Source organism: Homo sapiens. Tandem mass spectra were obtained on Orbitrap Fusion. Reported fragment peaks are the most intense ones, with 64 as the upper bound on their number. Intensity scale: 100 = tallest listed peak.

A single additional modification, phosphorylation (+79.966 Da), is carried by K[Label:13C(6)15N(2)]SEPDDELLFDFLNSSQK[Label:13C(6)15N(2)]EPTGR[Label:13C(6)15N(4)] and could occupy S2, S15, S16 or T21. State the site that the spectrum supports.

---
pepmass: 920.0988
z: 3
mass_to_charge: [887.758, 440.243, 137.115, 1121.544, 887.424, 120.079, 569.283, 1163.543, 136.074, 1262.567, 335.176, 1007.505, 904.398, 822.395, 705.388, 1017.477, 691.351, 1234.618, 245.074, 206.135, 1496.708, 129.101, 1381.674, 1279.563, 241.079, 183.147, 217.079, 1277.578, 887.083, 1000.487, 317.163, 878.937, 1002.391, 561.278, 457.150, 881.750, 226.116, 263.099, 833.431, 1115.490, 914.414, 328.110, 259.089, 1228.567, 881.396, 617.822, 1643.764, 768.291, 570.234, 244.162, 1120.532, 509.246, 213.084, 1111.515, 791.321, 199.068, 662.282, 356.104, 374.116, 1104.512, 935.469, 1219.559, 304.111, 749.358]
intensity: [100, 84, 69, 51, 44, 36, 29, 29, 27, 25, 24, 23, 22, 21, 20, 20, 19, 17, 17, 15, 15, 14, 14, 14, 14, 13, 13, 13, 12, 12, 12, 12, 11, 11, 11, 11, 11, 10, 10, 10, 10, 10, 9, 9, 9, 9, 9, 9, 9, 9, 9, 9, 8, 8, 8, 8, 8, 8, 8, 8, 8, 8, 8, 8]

When tested against y9+ at 1007.505, y10+ at 1121.544 and y20++ at 1163.543, the placement at S2 holds and the placement at S15 does not. What is seen for y9+ at 1007.505, y10+ at 1121.544 and y20++ at 1163.543 fits S2 and does not fit S16. Putting the modification on S2 matches y4+ at 440.243, y5+ at 569.283 and y10+ at 1121.544; putting it on T21 does not. Position of the modification: S2. Written out: K[Label:13C(6)15N(2)]S[Phospho]EPDDELLFDFLNSSQK[Label:13C(6)15N(2)]EPTGR[Label:13C(6)15N(4)].

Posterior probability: 0.99
Ion assignments:
imm(F) 120.079
b2-H3PO4+ 206.135
internal PD 213.084
b3++ 217.079
internal DE 245.074
internal FD 263.099
b2+ 304.111
internal PDD 328.110
b3-H3PO4+ 335.176
y4+ 440.243
internal EPDD 457.150
b9-H3PO4++ 509.246
y10++ 561.278
y5+ 569.283
internal PDDEL 570.234
y11++ 617.822
b6-H3PO4+ 662.282
y12++ 691.351
y6+ 705.388
b7-H3PO4+ 791.321
y14++ 822.395
y7+ 833.431
y15++ 878.937
parent-H3PO4+++ 887.424
parent-H3PO4+++ isotope 887.758
b8-H3PO4+ 904.398
parent-NH3+++ 914.414
y16++ 935.469
b8+ 1002.391
y9+ 1007.505
b9-H3PO4+ 1017.477
y10-NH3+ 1104.512
b9+ 1115.490
y10+ 1121.544
y20++ 1163.543
y21-NH3++ 1219.559
y11+ 1234.618
b11-H3PO4+ 1279.563
y12+ 1381.674
y13+ 1496.708
y14+ 1643.764